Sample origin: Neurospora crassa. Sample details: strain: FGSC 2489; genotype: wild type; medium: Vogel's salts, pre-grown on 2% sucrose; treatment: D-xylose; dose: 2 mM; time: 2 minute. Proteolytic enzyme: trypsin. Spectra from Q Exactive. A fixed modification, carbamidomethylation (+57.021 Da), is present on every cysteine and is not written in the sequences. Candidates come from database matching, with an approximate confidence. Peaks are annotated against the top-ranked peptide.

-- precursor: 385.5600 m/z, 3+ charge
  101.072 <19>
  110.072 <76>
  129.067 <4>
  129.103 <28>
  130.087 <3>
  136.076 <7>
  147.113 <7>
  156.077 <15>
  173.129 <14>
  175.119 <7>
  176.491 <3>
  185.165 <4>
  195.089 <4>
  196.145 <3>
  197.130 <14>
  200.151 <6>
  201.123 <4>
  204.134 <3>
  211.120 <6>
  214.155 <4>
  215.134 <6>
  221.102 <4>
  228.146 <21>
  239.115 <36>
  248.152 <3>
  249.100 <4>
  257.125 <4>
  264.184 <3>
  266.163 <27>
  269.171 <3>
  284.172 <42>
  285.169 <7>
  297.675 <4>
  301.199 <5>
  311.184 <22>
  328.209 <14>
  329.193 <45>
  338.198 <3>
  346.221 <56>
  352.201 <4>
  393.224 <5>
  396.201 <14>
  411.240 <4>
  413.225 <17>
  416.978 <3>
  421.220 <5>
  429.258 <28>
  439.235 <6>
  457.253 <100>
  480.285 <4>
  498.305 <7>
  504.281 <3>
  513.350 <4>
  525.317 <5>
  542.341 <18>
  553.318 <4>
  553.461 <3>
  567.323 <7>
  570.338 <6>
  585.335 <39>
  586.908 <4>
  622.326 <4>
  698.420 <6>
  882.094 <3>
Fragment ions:
m/z 147.113: y1 +K
m/z 284.172: y2 +H
m/z 498.305: y4 +LT
m/z 585.335: y5 +S
m/z 698.420: y6 +L
m/z 228.146: b2 +RA
m/z 329.193: b3 +T
m/z 457.253: b4 +Q
m/z 570.338: b5 +L
m/z 129.103: y1-H2O
m/z 130.087: y1-NH3
m/z 266.163: y2-H2O
m/z 567.323: y5-H2O
m/z 211.120: b2-NH3
m/z 311.184: b3-H2O
m/z 200.151: a2
m/z 301.199: a3
m/z 429.258: a4
m/z 542.341: a5
m/z 173.129: internal LS-CO
m/z 201.123: internal LS
m/z 221.102: internal TH-H2O
m/z 239.115: internal TH
m/z 352.201: internal LTH
m/z 101.072: imm(Q)
m/z 110.072: imm(H)
Leading candidate: RATQLSLTHK [very high, 99%]
Chemical formula: C49H87N17O15 | Share of listed intensity explained: 69% | Organism: Neurospora crassa